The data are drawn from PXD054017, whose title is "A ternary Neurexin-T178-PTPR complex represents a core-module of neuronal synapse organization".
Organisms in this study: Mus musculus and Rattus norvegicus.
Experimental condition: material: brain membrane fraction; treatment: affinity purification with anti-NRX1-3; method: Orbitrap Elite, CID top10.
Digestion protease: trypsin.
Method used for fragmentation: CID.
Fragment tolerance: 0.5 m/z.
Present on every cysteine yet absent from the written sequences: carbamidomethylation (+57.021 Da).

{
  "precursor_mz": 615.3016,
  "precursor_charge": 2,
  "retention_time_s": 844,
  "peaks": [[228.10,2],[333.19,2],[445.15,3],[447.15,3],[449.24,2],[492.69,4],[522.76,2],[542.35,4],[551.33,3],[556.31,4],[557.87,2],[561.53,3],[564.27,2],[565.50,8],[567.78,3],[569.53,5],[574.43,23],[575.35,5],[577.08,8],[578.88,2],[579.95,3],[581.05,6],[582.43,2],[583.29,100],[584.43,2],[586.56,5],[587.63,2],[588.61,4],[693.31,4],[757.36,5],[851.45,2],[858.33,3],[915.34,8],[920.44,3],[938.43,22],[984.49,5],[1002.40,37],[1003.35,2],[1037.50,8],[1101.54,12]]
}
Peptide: KVSGTM[Oxidation]YNTGR, 0.99
Mods: oxidation on M6 | Neutral mass: 1228.589 Da
Fragment ions: 228.10 b2, 333.19 y3, 447.15 y4, 551.33 y10^2+, 757.36 y6, 858.33 y7, 915.34 y8, 984.49 y9-H2O, 1002.40 y9, 1003.35 y9 isotope, 1037.50 b10-H2O, 1101.54 y10